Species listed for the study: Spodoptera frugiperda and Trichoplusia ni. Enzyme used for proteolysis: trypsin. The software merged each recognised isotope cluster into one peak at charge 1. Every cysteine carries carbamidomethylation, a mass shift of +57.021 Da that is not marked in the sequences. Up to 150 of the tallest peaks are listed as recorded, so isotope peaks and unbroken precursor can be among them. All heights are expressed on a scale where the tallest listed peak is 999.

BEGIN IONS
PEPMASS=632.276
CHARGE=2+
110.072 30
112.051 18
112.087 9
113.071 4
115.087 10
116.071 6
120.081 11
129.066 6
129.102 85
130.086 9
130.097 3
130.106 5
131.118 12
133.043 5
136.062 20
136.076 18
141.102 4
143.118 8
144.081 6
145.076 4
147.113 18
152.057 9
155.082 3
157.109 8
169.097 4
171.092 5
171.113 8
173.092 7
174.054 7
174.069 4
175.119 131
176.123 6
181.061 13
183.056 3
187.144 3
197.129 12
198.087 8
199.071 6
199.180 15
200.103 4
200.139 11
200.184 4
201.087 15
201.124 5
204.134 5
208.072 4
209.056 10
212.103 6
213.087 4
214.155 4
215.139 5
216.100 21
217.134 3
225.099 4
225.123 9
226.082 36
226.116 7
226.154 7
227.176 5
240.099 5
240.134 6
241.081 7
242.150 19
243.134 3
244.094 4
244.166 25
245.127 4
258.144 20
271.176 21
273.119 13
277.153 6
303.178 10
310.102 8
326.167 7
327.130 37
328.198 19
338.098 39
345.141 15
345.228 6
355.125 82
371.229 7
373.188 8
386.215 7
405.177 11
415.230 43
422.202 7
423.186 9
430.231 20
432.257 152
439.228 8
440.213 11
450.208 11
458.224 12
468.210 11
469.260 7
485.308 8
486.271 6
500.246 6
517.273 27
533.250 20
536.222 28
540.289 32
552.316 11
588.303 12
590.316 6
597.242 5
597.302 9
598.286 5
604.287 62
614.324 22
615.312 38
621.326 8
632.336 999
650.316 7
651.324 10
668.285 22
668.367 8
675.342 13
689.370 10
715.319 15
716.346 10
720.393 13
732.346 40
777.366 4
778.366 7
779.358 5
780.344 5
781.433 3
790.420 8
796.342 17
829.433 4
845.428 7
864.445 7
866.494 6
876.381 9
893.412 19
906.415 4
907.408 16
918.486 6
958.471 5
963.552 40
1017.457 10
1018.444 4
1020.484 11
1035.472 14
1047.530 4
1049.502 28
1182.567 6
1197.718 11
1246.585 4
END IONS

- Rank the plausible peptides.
  [Gln->pyro-Glu]-QNELQAM[Oxidation]M[Oxidation]QR (99%)

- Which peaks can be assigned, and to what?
  175.119 (y1) | 303.178 (y2) | 597.242 (y4) | 668.285 (y5) | 796.342 (y6) | 226.082 (b2) | 355.125 (b3) | 468.210 (b4) | 157.109 (y1-H2O) | 386.215 (y3-CH4SO) | 533.250 (y4-CH4SO) | 604.287 (y5-CH4SO) | 732.346 (y6-CH4SO) | 845.428 (y7-CH4SO) | 208.072 (b2-H2O) | 209.056 (b2-NH3) | 338.098 (b3-NH3) | 198.087 (a2) | 327.130 (a3) | 440.213 (a4) | 112.087 (imm. R-NH3) | 176.123 (y1 isotope)